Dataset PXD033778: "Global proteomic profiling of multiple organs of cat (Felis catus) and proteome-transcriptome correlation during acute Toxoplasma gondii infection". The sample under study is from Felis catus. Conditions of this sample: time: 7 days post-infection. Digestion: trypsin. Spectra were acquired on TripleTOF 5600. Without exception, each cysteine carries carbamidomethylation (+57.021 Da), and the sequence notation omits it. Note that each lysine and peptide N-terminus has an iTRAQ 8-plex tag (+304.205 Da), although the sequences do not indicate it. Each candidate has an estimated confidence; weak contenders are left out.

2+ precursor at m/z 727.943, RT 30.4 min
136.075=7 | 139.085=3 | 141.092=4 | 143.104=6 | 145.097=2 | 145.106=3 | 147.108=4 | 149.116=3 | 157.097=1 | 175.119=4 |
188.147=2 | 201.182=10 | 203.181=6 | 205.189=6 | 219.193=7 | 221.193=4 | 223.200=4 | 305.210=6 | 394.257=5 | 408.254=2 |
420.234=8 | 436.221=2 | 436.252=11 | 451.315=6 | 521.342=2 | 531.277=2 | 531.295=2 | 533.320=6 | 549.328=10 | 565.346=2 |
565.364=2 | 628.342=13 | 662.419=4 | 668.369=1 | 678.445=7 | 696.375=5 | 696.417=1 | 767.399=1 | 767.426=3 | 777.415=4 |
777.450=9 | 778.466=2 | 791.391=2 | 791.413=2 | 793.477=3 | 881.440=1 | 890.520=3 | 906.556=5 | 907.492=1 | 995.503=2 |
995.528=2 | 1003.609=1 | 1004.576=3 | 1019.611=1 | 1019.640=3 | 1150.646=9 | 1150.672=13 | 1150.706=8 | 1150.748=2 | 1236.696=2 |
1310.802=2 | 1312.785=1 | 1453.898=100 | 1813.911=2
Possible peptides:
1) MLLDLNK - 99%
PTMs: only the fixed ones
Calculated monoisotopic mass: 1453.8788 Da
Share of listed intensity explained: 19%
Backbone bonds with an ion: 6 of 6
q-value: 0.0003
Protein match: Trifunctional enzyme subunit beta, mitochondrial (HADHB, A0ABI7XL76)
Location: 217-223
Taxon: Felis catus
Precursor neutral mass: 1453.871 Da
Residues the ladder does not order: none
Peak annotations: 451.315 = y1 | 565.364 = y2 | 678.445 = y3 | 793.477 = y4 | 906.556 = y5 | 1019.640 = y6 | 436.252 = b1 | 549.328 = b2 | 662.419 = b3 | 777.450 = b4 | 890.520 = b5 | 1004.576 = b6 | 408.254 = a1 | 521.342 = a2